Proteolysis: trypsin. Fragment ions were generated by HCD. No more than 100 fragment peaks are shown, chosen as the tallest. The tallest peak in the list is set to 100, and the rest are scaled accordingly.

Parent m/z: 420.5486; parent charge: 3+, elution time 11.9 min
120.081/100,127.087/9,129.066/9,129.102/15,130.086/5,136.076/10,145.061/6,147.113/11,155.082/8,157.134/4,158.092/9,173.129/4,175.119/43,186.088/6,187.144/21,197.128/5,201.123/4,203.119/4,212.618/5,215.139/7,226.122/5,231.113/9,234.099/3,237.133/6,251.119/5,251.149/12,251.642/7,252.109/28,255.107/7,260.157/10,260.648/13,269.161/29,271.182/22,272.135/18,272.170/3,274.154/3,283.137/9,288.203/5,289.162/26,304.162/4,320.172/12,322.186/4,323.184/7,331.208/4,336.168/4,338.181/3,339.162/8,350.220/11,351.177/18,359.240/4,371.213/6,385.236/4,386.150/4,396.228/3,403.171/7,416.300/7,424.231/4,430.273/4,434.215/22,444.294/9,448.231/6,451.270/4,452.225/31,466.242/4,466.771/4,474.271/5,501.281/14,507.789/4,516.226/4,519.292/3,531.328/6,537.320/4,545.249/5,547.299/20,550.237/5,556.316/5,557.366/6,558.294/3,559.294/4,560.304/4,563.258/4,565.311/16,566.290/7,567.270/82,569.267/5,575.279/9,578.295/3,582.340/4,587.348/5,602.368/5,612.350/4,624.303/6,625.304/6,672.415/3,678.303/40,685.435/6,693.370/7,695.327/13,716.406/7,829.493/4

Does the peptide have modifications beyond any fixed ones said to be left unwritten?
No reportable modification.

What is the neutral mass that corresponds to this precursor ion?
1258.624 Da; that is (m/z − 1.00728) times 3.

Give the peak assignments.
ion	m/z
y_1	175.119
y_2	289.162
y_4	567.270
y_5	695.327
b_3	252.109
b_4	351.177
b_5	452.225
b_6	565.311
b_7	693.370
y_1-NH3	158.092
y_2-NH3	272.135
y_5-NH3	678.303
b_3-H2O	234.099
b_5-H2O	434.215
b_6-H2O	547.299
b_6-H2O^2	274.154
b_7-H2O^2	338.181
a_4	323.184
a_5	424.231
int VT-CO	173.129
int TL-CO	187.144
int TL-H2O	197.128
int VT	201.123
int TL	215.139
int HV	237.133
F immonium	120.081

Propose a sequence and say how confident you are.
GGHVTLQFMNR
Probability correct: 0.99
Competing matches: nothing close
Apparently also in the isolation window: FPGQLNADLRK (3+, m/z 420.23): y_1 147.113, y_3 416.300, y_4 531.328, y_6 716.406, y_7 829.493